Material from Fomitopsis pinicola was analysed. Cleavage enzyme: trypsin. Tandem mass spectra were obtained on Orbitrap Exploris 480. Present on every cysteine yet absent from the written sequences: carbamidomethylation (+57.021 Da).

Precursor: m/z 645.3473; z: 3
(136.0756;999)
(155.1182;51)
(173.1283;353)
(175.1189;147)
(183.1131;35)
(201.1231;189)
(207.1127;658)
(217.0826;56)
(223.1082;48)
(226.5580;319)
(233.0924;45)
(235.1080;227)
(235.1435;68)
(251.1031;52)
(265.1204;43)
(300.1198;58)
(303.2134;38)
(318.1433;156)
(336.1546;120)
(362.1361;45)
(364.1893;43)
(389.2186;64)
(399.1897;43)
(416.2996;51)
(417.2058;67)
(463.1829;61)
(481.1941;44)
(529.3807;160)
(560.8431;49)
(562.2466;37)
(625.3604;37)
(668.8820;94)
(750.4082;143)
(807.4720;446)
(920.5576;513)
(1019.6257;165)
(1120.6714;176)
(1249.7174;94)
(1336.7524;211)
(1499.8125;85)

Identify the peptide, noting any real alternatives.
AYTVYSETVLYDLLKR
Assignment confidence: 99%
Other contenders: none close

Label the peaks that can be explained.
136.0756 is immonium Y, 207.1127 is a2, 920.5576 is y7, 807.4720 is y6, 173.1283 is TV-CO internal, 235.1080 is b2, 1336.7524 is y11, 201.1231 is TV internal, 1120.6714 is y9, 1019.6257 is y8, 529.3807 is y4, 318.1433 is b3-H2O, 175.1189 is y1, 750.4082 is y12++, 336.1546 is b3, 668.8820 is y11++, 1249.7174 is y10, 1499.8125 is y12, 217.0826 is SE internal, 251.1031 is YS internal, 416.2996 is y3, 560.8431 is y9++, 223.1082 is YS-CO internal, 233.0924 is YS-H2O internal, 481.1941 is YSET internal, 265.1204 is YT internal, 364.1893 is YTV internal, 303.2134 is y2, 625.3604 is y10++, 183.1131 is TV-H2O internal

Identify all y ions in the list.
y1, y2, y3, y4, y6, y7, y8, y9, y10, y11 and y12.

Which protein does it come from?
Sphingomyelin phosphodiesterase (FOMPIDRAFT_1161486, S8EEA9, Fomitopsis schrenkii), residues 330 to 345.

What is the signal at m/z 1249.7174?
Peak m/z 1249.7174 -> y10: the last 10 residues (ETVLYDLLKR), charge 1+.

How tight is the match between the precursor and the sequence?
The error is +0.2 ppm, given a calculated m/z of 645.3472.